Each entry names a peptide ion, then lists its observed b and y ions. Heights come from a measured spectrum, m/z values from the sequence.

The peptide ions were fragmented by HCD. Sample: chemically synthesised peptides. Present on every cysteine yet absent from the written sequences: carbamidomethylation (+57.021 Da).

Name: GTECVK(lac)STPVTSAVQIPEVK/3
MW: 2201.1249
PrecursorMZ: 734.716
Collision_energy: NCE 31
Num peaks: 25
147.113 22 y1
159.076 19 b2
246.181 21 y2
374.171 1 b6^2
375.224 3 y3
406.747 8 y7^2
442.266 4 y8^2
448.150 2 b4
472.277 100 y4
585.361 36 y5
616.795 8 b11^2
634.366 11 y12^2
695.830 1 b13^2
713.419 22 y6
747.334 9 b6
812.488 31 y7
865.935 1 b16^2
883.525 16 y8
970.557 16 y9
1032.467 1 b9
1071.604 25 y10
1073.059 1 y19^2
1170.673 2 y11
1267.726 4 y12
1368.773 1 y13

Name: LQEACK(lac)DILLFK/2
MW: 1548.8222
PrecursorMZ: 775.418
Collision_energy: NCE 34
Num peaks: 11
147.113 57 y1
242.150 100 b2
294.181 64 y2
371.193 30 b3
407.265 43 y3
442.230 8 b4
520.349 46 y4
633.433 35 y5
718.876 6 y11^2
748.460 33 y6
948.576 32 y7

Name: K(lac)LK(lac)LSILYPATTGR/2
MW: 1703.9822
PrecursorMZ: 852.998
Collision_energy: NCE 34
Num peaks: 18
175.119 12 y1
232.140 4 y2
314.207 47 b2
333.188 6 y3
434.236 3 y4
505.273 3 y5
514.324 87 b3
602.326 66 y6
627.408 10 b4
714.440 3 b5
765.389 43 y7
827.524 2 b6
878.473 54 y8
991.557 26 y9
1078.589 100 y10
1191.673 67 y11
1391.789 41 y12
1504.873 4 y13

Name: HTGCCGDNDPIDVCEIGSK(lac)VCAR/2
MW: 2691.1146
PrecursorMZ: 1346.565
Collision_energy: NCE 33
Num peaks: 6
175.119 93 y1
239.114 60 b2
246.156 25 y2
902.288 29 b8
1465.677 26 y12
1790.841 100 y15

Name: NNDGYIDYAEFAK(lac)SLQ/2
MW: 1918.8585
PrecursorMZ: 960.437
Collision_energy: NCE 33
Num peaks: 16
147.076 100 y1
229.093 12 b2
260.160 35 y2
344.120 7 b3
347.193 9 y3
401.142 14 b4
547.309 12 y4
564.205 12 b5
618.346 3 y5
677.289 4 b6
792.316 7 b7
955.379 2 b8
1026.416 4 b9
1155.459 7 b10
1302.527 3 b11
1373.564 3 b12

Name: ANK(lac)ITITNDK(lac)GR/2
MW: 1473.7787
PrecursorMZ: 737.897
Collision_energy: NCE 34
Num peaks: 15
175.119 4 y1
186.087 5 b2
232.140 3 y2
386.203 67 b3
432.257 15 y3
438.233 1 y7^2
499.287 2 b4
547.283 3 y4
600.335 2 b5
661.326 9 y5
762.374 34 y6
875.458 22 y7
976.506 100 y8
1089.590 38 y9
1289.706 5 y10

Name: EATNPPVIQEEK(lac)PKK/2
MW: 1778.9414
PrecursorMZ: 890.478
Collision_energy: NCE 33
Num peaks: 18
147.113 8 y1
201.087 15 b2
275.208 4 y2
302.135 7 b3
372.261 26 y3
416.178 6 b4
536.306 2 y8^2
572.377 10 y4
634.366 11 y10^2
682.893 100 y11^2
701.419 6 y5
830.462 10 y6
958.520 13 y7
1071.604 21 y8
1170.673 7 y9
1267.726 45 y10
1364.778 56 y11
1478.821 5 y12

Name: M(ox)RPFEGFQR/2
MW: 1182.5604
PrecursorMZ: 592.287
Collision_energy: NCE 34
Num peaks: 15
175.119 31 y1
303.178 2 y2
304.144 6 b2
367.668 1 b6^2
440.719 17 y7^2
450.246 1 y3
507.267 24 y4
518.770 11 y8^2
548.265 1 b4
636.310 8 y5
677.308 6 b5
734.329 6 b6
783.378 7 y6
880.431 100 y7
1009.456 4 b8

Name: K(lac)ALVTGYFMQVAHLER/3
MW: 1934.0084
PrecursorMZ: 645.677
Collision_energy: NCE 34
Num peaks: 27
175.119 38 y1
272.160 80 b2
277.656 6 y4^2
304.162 12 y2
385.245 100 b3
417.246 22 y3
426.738 4 y7^2
484.313 5 b4
492.258 9 y8^2
554.305 48 y4
565.792 20 y9^2
625.342 83 y5
642.382 6 b6
647.324 4 y10^2
675.835 18 y11^2
724.410 68 y6
726.359 30 y12^2
775.893 12 y13^2
805.445 9 b7
832.435 6 y14^2
852.469 75 y7
952.514 7 b8
983.509 74 y8
1130.578 59 y9
1293.641 14 y10
1350.662 30 y11
1451.710 28 y12

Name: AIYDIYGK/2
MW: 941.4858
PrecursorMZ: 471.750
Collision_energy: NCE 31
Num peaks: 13
147.113 10 y1
185.128 36 b2
204.134 31 y2
348.192 1 b3
367.198 48 y3
379.690 3 y6^2
436.232 2 y7^2
463.219 4 b4
480.282 24 y4
576.303 1 b5
595.309 26 y5
758.372 100 y6
871.456 4 y7

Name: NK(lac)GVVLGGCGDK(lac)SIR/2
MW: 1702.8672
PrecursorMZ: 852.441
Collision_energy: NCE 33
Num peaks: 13
175.119 48 y1
288.203 6 y2
315.166 100 b2
372.188 56 b3
375.235 5 y3
471.256 39 b4
570.325 12 b5
575.351 36 y4
740.430 5 b7
747.400 8 y6
964.452 8 y8
1021.473 24 y9
1389.715 13 y13

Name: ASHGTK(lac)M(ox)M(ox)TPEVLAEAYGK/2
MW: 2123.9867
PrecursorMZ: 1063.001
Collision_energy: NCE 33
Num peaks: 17
147.113 38 y1
204.134 88 y2
296.135 41 b3
367.198 100 y3
438.235 71 y4
454.204 32 b5
567.277 33 y5
638.314 58 y6
654.321 47 b6
687.805 24 b12^2
744.347 22 b13^2
751.398 48 y7
801.356 30 b7
983.966 25 y17^2
1049.439 25 b9
1076.562 79 y10
1374.603 23 b12

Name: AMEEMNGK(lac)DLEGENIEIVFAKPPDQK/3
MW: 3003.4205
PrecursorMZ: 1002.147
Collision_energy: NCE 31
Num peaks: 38
147.113 14 y1
203.085 15 b2
244.129 6 y4^2
275.171 15 y2
332.127 22 b3
356.703 5 y6^2
390.198 2 y3
392.222 1 y7^2
461.170 14 b4
465.756 4 y8^2
487.251 4 y4
515.290 3 y9^2
584.304 100 y5
592.211 9 b5
636.353 3 y11^2
660.776 1 b11^2
689.287 2 b12^2
706.253 3 b6
712.399 11 y6
749.917 1 y13^2
763.275 3 b7
783.436 13 y7
842.949 4 y15^2
867.371 3 b15^2
930.504 21 y8
988.435 8 b17^2
1021.526 13 y18^2
1029.573 15 y9
1142.657 5 y10
1191.502 2 b10
1271.699 6 y11
1272.636 4 y22^2
1365.635 2 b24^2
1377.566 6 b12
1384.783 1 y12
1401.679 3 y24^2
1429.665 3 b25^2
1498.826 1 y13

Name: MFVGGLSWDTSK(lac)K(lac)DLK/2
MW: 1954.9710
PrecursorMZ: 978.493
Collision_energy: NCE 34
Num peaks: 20
147.113 29 y1
260.197 26 y2
279.116 100 b2
375.224 27 y3
378.185 11 b3
492.228 6 b5
575.340 50 y4
692.344 8 b7
775.456 23 y5
862.488 30 y6
878.423 4 b8
963.536 47 y7
1078.563 78 y8
1264.642 62 y9
1351.674 96 y10
1381.646 6 b12
1464.758 10 y11
1521.780 17 y12
1578.801 63 y13
1677.869 12 y14